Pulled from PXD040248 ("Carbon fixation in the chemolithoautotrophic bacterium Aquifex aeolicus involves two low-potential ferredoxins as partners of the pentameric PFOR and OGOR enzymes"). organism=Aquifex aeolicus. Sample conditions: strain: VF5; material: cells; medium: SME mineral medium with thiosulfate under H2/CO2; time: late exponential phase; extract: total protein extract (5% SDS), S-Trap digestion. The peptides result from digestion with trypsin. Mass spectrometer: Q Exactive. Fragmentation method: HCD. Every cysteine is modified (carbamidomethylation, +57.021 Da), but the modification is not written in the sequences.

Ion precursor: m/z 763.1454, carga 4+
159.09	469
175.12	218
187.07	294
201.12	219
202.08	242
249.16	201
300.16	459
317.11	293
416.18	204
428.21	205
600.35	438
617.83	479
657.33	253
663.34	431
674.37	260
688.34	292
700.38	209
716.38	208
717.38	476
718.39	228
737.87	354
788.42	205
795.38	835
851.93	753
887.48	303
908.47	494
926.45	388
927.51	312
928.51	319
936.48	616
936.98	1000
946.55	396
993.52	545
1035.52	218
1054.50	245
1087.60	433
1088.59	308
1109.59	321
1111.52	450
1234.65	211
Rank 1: KPHVGILSTGDEILDVCEEQTKPSQIR (0.90)
Molecular formula: C130H217N37O45S
Explained intensity: 37%
Bond coverage: 8 of 26
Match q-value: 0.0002
Order taken from the database: K1-L7, S8-E12, C17-K22, P23-I26
Peaks accounted for:
159.09	469 <unknown>
175.12	218 <y(1)>
187.07	294 <unknown>
201.12	219 <unknown>
202.08	242 <unknown>
249.16	201 <b(7)+++>
300.16	459 <unknown>
317.11	293 <unknown>
416.18	204 <unknown>
428.21	205 <unknown>
600.35	438 <y(5)>
617.83	479 <b(12)++>
657.33	253 <unknown>
663.34	431 <unknown>
674.37	260 <b(13)++>
688.34	292 <y(11)++>
700.38	209 <unknown>
716.38	208 <unknown>
717.38	476 <unknown>
718.39	228 <unknown>
737.87	354 <y(12)++>
788.42	205 <b(15)++>
795.38	835 <y(13)++>
851.93	753 <y(14)++>
887.48	303 <unknown>
908.47	494 <y(15)++>
926.45	388 <unknown>
927.51	312 <unknown>
928.51	319 <unknown>
936.48	616 <unknown>
936.98	1000 <unknown>
946.55	396 <unknown>
993.52	545 <unknown>
1035.52	218 <unknown>
1054.50	245 <unknown>
1087.60	433 <b(11)-H2O>
1088.59	308 <b(11)-NH3>
1109.59	321 <unknown>
1111.52	450 <unknown>
1234.65	211 <b(12)>